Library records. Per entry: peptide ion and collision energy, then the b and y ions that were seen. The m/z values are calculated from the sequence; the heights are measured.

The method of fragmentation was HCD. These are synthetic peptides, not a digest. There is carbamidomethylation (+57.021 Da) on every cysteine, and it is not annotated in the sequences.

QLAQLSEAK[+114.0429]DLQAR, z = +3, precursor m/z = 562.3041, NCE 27
602.326 → 100 y5
622.833 → 53 y10++
722.381 → 50 y12++
458.254 → 47 y7++
566.291 → 47 y9++
487.299 → 37 y4
374.215 → 35 y3
422.735 → 34 y6++
844.464 → 31 y6
915.501 → 28 y7
313.187 → 25 b3
246.156 → 20 y2
1131.575 → 17 y9
242.150 → 14 b2
175.119 → 10 y1
522.775 → 10 y8++
686.863 → 10 y11++
1044.543 → 10 y8
1244.659 → 7 y10
778.923 → 6 y13++
441.246 → 5 b4

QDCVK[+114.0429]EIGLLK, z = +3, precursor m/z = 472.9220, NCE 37
430.302 → 100 y4
260.197 → 69 y2
147.113 → 66 y1
543.386 → 52 y5
672.429 → 45 y6
404.123 → 24 b3
244.093 → 22 b2
503.192 → 15 b4
373.281 → 12 y3
914.567 → 5 y7
457.787 → 2 y7++
187.144 → 1 y3++

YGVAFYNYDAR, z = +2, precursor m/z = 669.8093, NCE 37
246.156 → 100 y2
221.092 → 76 b2
1019.458 → 58 y8
948.421 → 49 y7
801.353 → 48 y6
320.160 → 29 b3
638.289 → 25 y5
175.119 → 19 y1
1175.548 → 12 y10
361.183 → 7 y3
524.246 → 7 y4
1118.526 → 5 y9
391.198 → 4 b4

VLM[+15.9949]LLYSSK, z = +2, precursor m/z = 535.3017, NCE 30
857.444 → 100 y7
710.408 → 65 y6
213.160 → 38 b2
484.240 → 38 y4
485.768 → 37 y8++
597.324 → 32 y5
321.177 → 21 y3
970.528 → 21 y8
360.195 → 20 b3
429.225 → 11 y7++
147.113 → 10 y1
234.145 → 7 y2
473.279 → 6 b4

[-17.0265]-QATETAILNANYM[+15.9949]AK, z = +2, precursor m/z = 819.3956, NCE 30
940.456 → 100 y8
827.372 → 58 y7
1053.540 → 44 y9
585.251 → 39 b6
514.214 → 30 b5
698.336 → 26 b7
1124.577 → 26 y10
713.329 → 24 y6
147.113 → 23 y1
365.185 → 18 y3
642.292 → 18 y5
284.124 → 16 b3
528.249 → 15 y4
413.167 → 14 b4
1225.625 → 11 y11

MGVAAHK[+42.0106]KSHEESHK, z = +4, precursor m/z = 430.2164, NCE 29
529.606 → 100 y14+++
715.860 → 61 y12++
477.576 → 47 y12+++
680.342 → 30 y11++
644.823 → 25 y10++
576.294 → 23 y9++
510.599 → 18 y13+++
147.113 → 15 y1
453.897 → 15 y11+++
629.289 → 13 y5
189.069 → 11 b2
430.212 → 11 b5
383.678 → 6 y6++
853.380 → 6 y7
981.475 → 6 y8
371.204 → 3 y3
427.194 → 3 y7++
500.246 → 3 y4
766.348 → 3 y6
284.172 → 2 y2
491.241 → 2 y8++

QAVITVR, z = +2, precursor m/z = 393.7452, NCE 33
375.235 → 100 y3
488.319 → 92 y4
587.388 → 77 y5
175.119 → 44 y1
658.425 → 19 y6
274.187 → 14 y2
200.103 → 9 b2
299.171 → 6 b3
244.663 → 3 y4++

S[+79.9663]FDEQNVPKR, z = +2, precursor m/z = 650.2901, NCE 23
400.267 → 100 y3
566.791 → 28 y9++
900.313 → 28 b7
493.257 → 23 y8++
435.743 → 22 y7++
741.437 → 19 y6
870.479 → 18 y7
613.378 → 17 y5
175.119 → 11 y1
499.335 → 11 y4
430.101 → 7 b3
801.245 → 7 b6
985.506 → 7 y8
315.074 → 4 b2
559.144 → 4 b4
687.202 → 4 b5
303.214 → 2 y2
1125.461 → 2 b9

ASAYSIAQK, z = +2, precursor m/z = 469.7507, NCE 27
709.388 → 100 y6
780.425 → 99 y7
546.325 → 95 y5
159.076 → 54 b2
346.208 → 24 y3
867.457 → 23 y8
459.293 → 17 y4
355.198 → 11 y6++
147.113 → 9 y1
275.171 → 9 y2
434.232 → 9 y8++
230.114 → 8 b3
390.716 → 8 y7++
393.177 → 4 b4
480.209 → 1 b5
593.293 → 1 b6

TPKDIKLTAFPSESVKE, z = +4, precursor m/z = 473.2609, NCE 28
558.327 → 100 b10++
484.792 → 53 b9++
388.195 → 51 y7++
462.256 → 46 y4
442.230 → 43 b4
276.155 → 40 y2
591.298 → 30 y5
678.330 → 26 y6
148.060 → 17 y1
555.314 → 13 b5
775.383 → 12 y7
375.224 → 11 y3
650.369 → 9 b12++
199.108 → 6 b2
231.632 → 6 y4++
342.208 → 5 b6++
398.750 → 5 b7++
449.274 → 5 b8++
327.203 → 4 b3
683.409 → 4 b6
433.915 → 2 b12+++
606.853 → 2 b11++
796.493 → 2 b7
461.729 → 1 y8++
581.661 → 1 b16+++
714.890 → 1 b13++
1115.646 → 1 b10

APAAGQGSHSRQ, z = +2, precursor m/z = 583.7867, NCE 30
548.268 → 100 y11++
856.402 → 58 y8
240.134 → 52 b3
671.322 → 48 y6
998.476 → 39 y10
169.097 → 36 b2
527.268 → 36 y4
927.439 → 33 y9
147.076 → 30 y1
799.381 → 24 y7
464.223 → 21 y9++
499.742 → 21 y10++
311.171 → 18 b4
390.210 → 18 y3
428.705 → 18 y8++
368.193 → 12 b5

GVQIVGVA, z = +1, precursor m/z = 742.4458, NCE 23
653.398 → 100 b7
497.308 → 42 b5
398.240 → 26 b4
554.330 → 20 b6
285.156 → 9 b3
458.297 → 3 y5
345.213 → 2 y4
586.356 → 2 y6